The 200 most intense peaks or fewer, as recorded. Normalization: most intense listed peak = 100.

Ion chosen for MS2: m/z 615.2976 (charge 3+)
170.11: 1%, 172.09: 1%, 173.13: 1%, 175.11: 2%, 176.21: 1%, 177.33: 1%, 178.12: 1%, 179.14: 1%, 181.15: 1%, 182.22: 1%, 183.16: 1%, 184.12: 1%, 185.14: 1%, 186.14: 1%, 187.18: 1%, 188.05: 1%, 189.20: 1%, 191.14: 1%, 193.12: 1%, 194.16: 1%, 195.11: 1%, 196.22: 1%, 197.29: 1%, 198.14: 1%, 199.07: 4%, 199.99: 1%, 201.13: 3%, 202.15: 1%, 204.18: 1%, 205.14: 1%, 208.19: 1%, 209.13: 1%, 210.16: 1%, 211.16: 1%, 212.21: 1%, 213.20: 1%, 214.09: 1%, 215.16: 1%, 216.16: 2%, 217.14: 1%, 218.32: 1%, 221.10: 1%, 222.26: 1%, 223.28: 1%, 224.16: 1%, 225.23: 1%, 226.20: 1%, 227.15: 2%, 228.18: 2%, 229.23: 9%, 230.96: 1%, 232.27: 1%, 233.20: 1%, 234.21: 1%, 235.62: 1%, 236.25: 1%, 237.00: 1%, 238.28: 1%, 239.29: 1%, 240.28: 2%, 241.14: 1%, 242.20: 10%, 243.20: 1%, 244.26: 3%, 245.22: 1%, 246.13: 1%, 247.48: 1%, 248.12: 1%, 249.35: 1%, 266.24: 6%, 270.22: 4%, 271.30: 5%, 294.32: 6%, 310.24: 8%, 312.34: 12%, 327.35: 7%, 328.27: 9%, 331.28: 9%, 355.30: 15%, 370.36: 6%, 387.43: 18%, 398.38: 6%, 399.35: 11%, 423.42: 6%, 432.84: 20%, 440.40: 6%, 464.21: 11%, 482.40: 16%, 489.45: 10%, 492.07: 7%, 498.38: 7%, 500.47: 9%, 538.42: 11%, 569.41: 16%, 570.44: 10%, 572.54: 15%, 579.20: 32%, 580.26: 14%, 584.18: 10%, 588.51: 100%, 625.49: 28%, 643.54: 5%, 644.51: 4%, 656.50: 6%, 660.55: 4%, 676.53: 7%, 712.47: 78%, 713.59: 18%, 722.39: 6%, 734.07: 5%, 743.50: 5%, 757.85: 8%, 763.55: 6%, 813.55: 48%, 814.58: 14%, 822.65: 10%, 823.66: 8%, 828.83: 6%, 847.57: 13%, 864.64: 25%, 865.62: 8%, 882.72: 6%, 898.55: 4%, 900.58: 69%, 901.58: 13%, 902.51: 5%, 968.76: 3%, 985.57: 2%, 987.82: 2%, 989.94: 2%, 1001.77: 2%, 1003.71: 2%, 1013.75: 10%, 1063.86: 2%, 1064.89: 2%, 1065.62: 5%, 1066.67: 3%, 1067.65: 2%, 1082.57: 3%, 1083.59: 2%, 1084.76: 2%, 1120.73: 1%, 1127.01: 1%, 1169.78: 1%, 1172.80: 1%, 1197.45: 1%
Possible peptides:
#1 AEAPDGQGPGPQAAREHR - low, 50%
#2 something unlisted - low, 50%
Ions assigned:
201.13 → b2
244.26 → a3
312.34 → y2
370.36 → y6^2+
489.45 → b11^2+
588.51 → y11^2+
722.39 → y6-17
813.55 → y16-18^2+
822.65 → y16^2+

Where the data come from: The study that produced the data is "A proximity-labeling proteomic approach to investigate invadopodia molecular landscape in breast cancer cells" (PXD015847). Sample from Homo sapiens. Sample details: strain: MDA-MB-231; material: cells; extract: avidin pulldown of biotinylated proteins. The peptides result from digestion with trypsin. The mass spectrometer used for acquisition was LTQ Orbitrap Velos. The fragment scans are low resolution (about ±0.5 m/z).